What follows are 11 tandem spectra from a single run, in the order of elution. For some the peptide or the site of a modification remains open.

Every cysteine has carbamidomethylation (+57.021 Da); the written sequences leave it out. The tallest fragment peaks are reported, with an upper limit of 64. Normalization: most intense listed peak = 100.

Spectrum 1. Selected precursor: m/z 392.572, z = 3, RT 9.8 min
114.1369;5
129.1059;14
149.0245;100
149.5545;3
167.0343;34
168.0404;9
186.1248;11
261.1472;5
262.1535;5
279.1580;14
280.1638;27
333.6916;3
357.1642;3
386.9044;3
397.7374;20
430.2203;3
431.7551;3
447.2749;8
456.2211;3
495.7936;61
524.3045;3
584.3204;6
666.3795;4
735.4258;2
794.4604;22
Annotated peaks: 447.2749: y4+; 584.3204: y5+ +H; 794.4604: y7+ +PI; 397.7374: y7++; 495.7936: y9++ +PV; 186.1248: b2+ +GK
Proposed peptides:
1) GKPVPIHGSRK (90%)
Formula: C52H90N18O13
Protein's organism: Mus musculus
Precursor neutral mass: 1174.694 Da
Order not fixed by the main ion series: G1-K2, P3-V4, P5-I6, G8-K11

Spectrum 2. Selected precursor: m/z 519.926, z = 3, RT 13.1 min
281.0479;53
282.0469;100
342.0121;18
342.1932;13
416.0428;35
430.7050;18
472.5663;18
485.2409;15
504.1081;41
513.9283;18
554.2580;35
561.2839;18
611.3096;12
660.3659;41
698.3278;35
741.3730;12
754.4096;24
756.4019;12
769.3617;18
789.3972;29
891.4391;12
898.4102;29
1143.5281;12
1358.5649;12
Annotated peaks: 660.3659: y5+; 789.3972: y6+ +E; 342.1932: b3+ +NRA; 554.2580: b5+ +PD; 698.3278: b7+ +SG; 769.3617: b8+ +A; 898.4102: b9+ +E; 513.9283: parent-H2O+++
Proposed peptides:
1) NRAPDSGAEVEREK (90%)
Formula: C62H104N22O25
Protein's organism: Mus musculus
Precursor neutral mass: 1556.756 Da
Order not fixed by the main ion series: N1-A3, P4-D5, S6-G7, V10-K14

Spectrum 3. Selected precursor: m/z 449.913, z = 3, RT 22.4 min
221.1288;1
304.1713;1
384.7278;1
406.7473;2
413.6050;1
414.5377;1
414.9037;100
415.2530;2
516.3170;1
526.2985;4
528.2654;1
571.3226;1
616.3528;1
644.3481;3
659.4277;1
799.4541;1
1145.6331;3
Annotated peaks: 516.3170: y4+; 644.3481: b5+
Proposed peptides:
1) TERKETSLVER (60%)
Precursor neutral mass: 1346.717 Da

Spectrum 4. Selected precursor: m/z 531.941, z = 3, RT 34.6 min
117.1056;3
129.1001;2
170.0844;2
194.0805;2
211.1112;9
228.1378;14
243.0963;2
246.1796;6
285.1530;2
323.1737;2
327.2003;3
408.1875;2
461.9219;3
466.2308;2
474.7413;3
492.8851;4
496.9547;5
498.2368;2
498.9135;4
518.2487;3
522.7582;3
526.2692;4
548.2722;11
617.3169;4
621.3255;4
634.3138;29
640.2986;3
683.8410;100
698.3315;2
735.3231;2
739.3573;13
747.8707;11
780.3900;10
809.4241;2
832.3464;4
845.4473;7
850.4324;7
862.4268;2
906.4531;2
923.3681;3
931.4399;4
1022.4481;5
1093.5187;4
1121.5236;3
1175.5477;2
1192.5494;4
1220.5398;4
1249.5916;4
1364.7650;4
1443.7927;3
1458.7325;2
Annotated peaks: 246.1796: y2+ +VK; 634.3138: y11++; 683.8410: y12++ +V; 747.8707: y13++ +Q; 498.9135: y13+++; 228.1378: b2+ +VQ; 327.2003: b3+ +V; 1249.5916: y11-H2O+; 739.3573: y13-NH3++; 211.1112: b2-NH3+; 526.2692: parent-NH3+++; 285.1530: int(QVG)
Proposed peptides:
1) VQVGDGRDYVCVVK (90%)
Formula: C68H112N20O22S
Protein's organism: Mus musculus
Precursor neutral mass: 1592.801 Da
Order not fixed by the main ion series: G4-V12, V13-K14

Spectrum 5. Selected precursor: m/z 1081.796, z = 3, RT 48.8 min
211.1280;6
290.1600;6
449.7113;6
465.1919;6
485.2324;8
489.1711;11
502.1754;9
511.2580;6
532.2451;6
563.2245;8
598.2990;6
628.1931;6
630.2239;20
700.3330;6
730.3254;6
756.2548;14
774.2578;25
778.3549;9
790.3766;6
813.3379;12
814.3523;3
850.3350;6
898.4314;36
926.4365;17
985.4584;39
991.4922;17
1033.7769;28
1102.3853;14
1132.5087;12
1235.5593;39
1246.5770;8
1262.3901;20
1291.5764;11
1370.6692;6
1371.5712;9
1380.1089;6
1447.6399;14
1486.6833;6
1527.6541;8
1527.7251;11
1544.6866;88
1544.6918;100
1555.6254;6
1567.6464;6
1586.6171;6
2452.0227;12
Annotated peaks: 700.3330: y5+; 898.4314: y7+ +PT; 449.7113: y7++; 985.4584: y8+ +S; 1132.5087: y9+ +F; 1246.5770: y10+ +N; 1447.6399: y12+ +SN; 1544.6918: y13+ +P; 991.4922: y17++; 1235.5593: y21++; 1033.7769: y26+++; 774.2578: b7+; 1102.3853: b10+ +PCA; 1586.6171: b14+; 1527.6541: y13-NH3+; 628.1931: b6-H2O+; 756.2548: b7-H2O+; 630.2239: int(PEDCQ)
Proposed peptides:
1) GSPEDCQPCACPLNIPSNNFSPTCHLDR (90%)
Formula: C132H203N41O47S4
Protein's organism: Mus musculus
Precursor neutral mass: 3242.366 Da
Order not fixed by the main ion series: G1-S2, P3-Q7, P8-A10, P12-N14, S17-N18, P22-T23, C24-R28

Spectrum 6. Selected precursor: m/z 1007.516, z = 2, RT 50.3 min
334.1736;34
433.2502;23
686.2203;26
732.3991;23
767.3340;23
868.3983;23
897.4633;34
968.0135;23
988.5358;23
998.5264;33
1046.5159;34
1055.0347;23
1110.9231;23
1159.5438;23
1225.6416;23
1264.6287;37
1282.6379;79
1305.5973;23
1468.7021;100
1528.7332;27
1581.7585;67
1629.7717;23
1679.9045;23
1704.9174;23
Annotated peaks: 1225.6416: y10+; 1282.6379: y11+ +G; 1468.7021: y13+ +DA; 897.4633: y16++ +IVL; 334.1736: b3+ +YGI; 433.2502: b4+ +V; 732.3991: b7+ +LDA; 1264.6287: y11-H2O+; 998.5264: parent-H2O++
Proposed peptides:
1) YGIVLDAGSSHTNLYIYK (90%)
Formula: C93H140N22O28
Protein's organism: Mus musculus
Precursor neutral mass: 2013.017 Da
Order not fixed by the main ion series: Y1-G2, D6-A7, S9-K18

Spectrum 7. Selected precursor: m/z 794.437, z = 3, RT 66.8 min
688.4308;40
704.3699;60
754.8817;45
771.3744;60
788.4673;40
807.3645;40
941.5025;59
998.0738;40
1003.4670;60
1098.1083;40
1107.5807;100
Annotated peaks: 1107.5807: y10+; 704.3699: y13++ +DGK; 754.8817: y14++ +T; 941.5025: y17++ +IFL; 1098.1083: y20++ +SLI
Proposed peptides:
1) SVSLIIFLTDGKPTFGETNTLK (60%)
Precursor neutral mass: 2380.289 Da

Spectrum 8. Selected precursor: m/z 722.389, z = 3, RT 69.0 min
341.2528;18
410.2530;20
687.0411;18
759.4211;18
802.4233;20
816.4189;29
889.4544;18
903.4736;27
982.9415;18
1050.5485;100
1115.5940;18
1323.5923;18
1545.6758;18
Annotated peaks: 759.4211: y6+; 903.4736: y8+ +SG; 1050.5485: y9+ +F; 889.4544: b8+; 1115.5940: b10+ +LI
Proposed peptides:
1) TVVQYSPNLIFSGIEEIQK (60%)
Precursor neutral mass: 2164.145 Da

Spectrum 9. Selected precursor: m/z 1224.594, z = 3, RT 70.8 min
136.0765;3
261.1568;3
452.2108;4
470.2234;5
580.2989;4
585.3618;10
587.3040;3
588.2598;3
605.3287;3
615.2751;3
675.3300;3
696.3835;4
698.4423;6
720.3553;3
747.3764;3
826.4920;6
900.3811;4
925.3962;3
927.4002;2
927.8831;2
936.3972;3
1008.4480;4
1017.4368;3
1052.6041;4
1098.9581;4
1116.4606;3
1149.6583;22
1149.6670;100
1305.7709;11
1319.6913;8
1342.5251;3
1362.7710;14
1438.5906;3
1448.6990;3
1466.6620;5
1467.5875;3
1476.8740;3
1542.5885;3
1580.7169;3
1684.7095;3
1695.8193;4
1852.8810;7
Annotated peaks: 585.3618: y5+; 698.4423: y6+ +L; 1052.6041: y9+ +PEQ; 1149.6583: y10+ +P; 1305.7709: y12+ +GV; 1362.7710: y13+ +G; 605.3287: b6+; 720.3553: b7+ +D; 1466.6620: b13+; 1684.7095: b15+ +M[Oxidation]A; 452.2108: int(PPEQ); 136.0765: immonium Y
Proposed peptides:
1) ATVFSVDQDNM[Oxidation]LEM[Oxidation]ADAYYLGGVPPEQLPLSLR (90%)
Formula: C162H251N39O54S2
Precursor neutral mass: 3670.760 Da
Order not fixed by the main ion series: A1-V6, Q8-E13, M14-A15, D16-L20, G22-V23, P25-Q27, P29-R33

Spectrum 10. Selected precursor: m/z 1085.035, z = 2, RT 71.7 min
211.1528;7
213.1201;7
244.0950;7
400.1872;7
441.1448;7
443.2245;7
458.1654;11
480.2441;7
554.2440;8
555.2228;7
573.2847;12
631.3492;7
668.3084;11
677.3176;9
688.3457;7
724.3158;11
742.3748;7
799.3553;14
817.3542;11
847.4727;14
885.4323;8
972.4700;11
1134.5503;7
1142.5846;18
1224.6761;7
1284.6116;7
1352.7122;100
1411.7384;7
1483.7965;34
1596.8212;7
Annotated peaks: 480.2441: y4+; 885.4323: y7+ +YIE; 972.4700: y8+ +S; 1142.5846: y10+ +GI; 1352.7122: y12+ +PL; 742.3748: y13++ +M; 1596.8212: y14+ +I; 817.3542: b8+; 1284.6116: b13+; 458.1654: b5-H2O+; 555.2228: b6-H2O+; 668.3084: b7-H2O+; 799.3553: b8-H2O+
Proposed peptides:
1) GMGETPIMPLGISYIEDFAK (90%)
Formula: C98H153N21O30S2
Protein's organism: Mus musculus
Precursor neutral mass: 2168.055 Da
Order not fixed by the main ion series: G1-P6, P9-L10, G11-I12, Y14-E16, D17-K20

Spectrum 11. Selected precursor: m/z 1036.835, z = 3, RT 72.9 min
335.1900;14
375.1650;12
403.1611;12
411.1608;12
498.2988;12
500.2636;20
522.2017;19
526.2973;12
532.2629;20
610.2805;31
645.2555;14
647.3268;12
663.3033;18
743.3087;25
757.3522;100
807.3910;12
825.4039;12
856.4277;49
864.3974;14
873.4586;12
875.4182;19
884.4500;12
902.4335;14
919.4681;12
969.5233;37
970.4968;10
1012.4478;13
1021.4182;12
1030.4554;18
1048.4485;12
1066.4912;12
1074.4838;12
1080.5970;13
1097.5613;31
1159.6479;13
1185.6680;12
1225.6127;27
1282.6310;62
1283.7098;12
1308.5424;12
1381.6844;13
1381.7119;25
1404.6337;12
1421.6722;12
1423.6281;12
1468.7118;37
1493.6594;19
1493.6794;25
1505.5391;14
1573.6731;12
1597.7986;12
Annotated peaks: 610.2805: y5+; 757.3522: y6+ +F; 856.4277: y7+ +V; 969.5233: y8+ +L; 1097.5613: y9+ +Q; 1225.6127: y10+ +Q; 1282.6310: y11+ +G; 1381.7119: y12+ +V; 403.1611: b4+; 1066.4912: b9+; 1493.6794: b13+; 1597.7986: y14-H2O+; 1404.6337: b12-H2O+
Proposed peptides:
1) MAAEFIQQFNNQAFSVGQQLVFSFNDK (90%)
Formula: C141H206N36O42S
Protein's organism: Mus musculus
Precursor neutral mass: 3107.483 Da
Order not fixed by the main ion series: M1-E4, F5-F9, N10-A13, F14-S15, S23-K27

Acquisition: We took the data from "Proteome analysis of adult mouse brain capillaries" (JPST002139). The material is from Mus musculus. Brain capillary fractions isolated from single mouse brains and whole brain lysates; trypsin digestion with phase transfer surfactant; nanoLC on TripleTOF, information-dependent acquisition (IDA) and DIA/SWATH for quantification. Protein digestion was performed with trypsin. For these measurements the instrument was TripleTOF 5600.